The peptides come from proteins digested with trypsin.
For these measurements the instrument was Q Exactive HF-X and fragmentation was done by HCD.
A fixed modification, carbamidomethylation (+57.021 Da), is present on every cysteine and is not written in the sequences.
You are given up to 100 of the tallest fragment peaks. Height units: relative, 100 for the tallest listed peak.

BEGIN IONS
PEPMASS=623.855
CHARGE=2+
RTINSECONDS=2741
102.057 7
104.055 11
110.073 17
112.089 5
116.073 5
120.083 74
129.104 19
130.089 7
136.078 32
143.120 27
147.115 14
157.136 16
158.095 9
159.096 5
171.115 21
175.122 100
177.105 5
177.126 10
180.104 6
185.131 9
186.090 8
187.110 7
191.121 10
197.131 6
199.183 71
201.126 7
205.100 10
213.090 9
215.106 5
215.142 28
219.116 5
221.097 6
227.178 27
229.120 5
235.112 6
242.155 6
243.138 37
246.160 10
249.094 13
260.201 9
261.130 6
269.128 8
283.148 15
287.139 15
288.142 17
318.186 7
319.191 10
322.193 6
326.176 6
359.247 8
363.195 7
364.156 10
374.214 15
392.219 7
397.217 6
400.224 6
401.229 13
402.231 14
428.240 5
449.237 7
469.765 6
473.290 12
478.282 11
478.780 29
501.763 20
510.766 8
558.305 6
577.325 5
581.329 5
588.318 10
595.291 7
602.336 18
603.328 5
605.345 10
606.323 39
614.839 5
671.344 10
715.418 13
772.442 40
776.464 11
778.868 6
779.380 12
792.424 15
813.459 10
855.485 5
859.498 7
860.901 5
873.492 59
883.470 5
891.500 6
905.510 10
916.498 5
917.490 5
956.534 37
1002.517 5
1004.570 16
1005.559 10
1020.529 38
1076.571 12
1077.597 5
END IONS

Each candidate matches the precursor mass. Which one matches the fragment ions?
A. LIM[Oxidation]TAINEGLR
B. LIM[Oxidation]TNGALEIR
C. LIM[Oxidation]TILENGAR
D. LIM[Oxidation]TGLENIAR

Candidate D: LIM[Oxidation]TGLENIAR. Matched b and y fragment ions: 8 for A, 7 for B, 8 for C and 12 for D.

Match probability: 0.99
Interpreted peaks:
- 102.06: E immonium
- 104.06: M immonium
- 112.09: R-NH3 immonium
- 158.10: y1-NH3
- 175.12: y1
- 199.18: a2
- 227.18: b2
- 246.16: y2
- 359.25: y3
- 374.21: b3
- 428.24: y8-H2O^2
- 473.29: y4
- 501.76: y9-H2O^2
- 510.77: y9^2
- 558.31: y10-H2O^2
- 602.34: y5
- 715.42: y6
- 772.44: y7
- 855.49: y8-H2O
- 873.49: y8
- 956.53: y9-CH4SO
- 1002.52: y9-H2O
- 1020.53: y9
Probable co-eluting peptide: AVANVNTTISEK, charge 2, m/z 623.84; its peaks: y1 147.12, b2 171.12, b3 242.16, y3 363.20, y5 577.33, y7 792.42, y10 1076.57